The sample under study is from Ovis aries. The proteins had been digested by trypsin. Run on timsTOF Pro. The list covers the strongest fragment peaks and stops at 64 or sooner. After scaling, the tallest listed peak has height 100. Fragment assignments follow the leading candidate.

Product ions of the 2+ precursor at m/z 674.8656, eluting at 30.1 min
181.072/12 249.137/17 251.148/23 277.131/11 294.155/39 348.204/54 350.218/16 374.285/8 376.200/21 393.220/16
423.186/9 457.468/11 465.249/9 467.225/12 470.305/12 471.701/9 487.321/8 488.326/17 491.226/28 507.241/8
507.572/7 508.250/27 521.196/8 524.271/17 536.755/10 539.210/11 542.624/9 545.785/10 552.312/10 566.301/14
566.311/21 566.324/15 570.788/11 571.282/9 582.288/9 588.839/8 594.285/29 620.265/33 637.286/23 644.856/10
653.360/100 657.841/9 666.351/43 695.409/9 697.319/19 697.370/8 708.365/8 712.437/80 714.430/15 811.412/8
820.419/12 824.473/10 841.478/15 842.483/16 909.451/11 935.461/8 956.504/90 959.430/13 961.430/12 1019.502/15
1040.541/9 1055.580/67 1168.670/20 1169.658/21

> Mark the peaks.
[(487.321, "y4"), (712.437, "y6 +PQ"), (841.478, "y7 +E"), (956.504, "y8 +D"), (1055.580, "y9 +V"), (1168.670, "y10 +L"), (181.072, "b1 +(+43.01)-H"), (294.155, "b2 +L"), (393.220, "b3 +V"), (508.250, "b4 +D"), (637.286, "b5 +E"), (470.305, "y4-17"), (695.409, "y6-17"), (348.204, "y6-17^2+"), (423.186, "b7-17^2+"), (959.430, "b8-17"), (536.755, "b9-17^2+"), (666.351, "p-17^2+"), (842.483, "y7 13C")]

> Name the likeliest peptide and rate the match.
(+43.01)-HLVDEPQNLIK
Chance of being right: 90%

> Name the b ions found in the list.
b1, b2, b3, b4 and b5.